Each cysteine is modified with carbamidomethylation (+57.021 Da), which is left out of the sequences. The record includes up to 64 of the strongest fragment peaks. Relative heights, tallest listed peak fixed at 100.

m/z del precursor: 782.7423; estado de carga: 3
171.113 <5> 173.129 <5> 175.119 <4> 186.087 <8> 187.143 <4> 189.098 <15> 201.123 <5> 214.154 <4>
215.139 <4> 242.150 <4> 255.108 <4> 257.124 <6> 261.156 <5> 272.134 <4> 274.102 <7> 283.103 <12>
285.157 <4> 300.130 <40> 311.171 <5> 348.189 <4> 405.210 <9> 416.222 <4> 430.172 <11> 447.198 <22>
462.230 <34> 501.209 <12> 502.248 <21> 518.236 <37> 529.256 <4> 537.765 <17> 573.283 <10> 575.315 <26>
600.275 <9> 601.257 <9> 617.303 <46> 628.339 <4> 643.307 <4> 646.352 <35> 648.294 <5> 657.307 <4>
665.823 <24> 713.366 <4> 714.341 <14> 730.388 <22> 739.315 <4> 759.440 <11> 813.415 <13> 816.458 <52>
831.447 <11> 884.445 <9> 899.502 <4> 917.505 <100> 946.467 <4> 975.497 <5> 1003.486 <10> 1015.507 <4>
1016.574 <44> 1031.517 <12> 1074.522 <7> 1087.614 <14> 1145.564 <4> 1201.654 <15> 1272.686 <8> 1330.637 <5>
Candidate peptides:
- NQFAVLT[+27.9949]NGTANAVTGIALGGSNK: outside chance
- NQFAVLTNGT[+27.9949]ANAVTGIALGGSNK: outside chance
- [+27.9949]-NQFAVLTNGTANAVTGIALGGSNK: outside chance
Positional isomers that this scan does not fully resolve.
Neutral mass: 2345.205 Da
Identified fragments (first sequence): 261.156 y2 | 348.189 y3 | 405.210 y4 | 462.230 y5 | 575.315 y6 | 646.352 y7 | 759.440 y8 | 816.458 y9 | 917.505 y10 | 1016.574 y11 | 1087.614 y12 | 1201.654 y13 | 1272.686 y14 | 1074.522 b10 | 1145.564 b11 | 1330.637 b13 | 628.339 y7-H2O | 899.502 y10-H2O | 171.113 internal AV | 173.129 internal VT-CO | 186.087 internal AN | 201.123 internal VT | 242.150 internal GIA | 257.124 internal ANA | 285.157 internal NAV

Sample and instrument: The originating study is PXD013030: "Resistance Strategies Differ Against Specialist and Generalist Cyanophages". Conditions of this sample: organism: Synechococcus; treatment: cyanophage infection. The peptides result from digestion with trypsin. For these measurements the instrument was Q Exactive and fragmentation was done by HCD.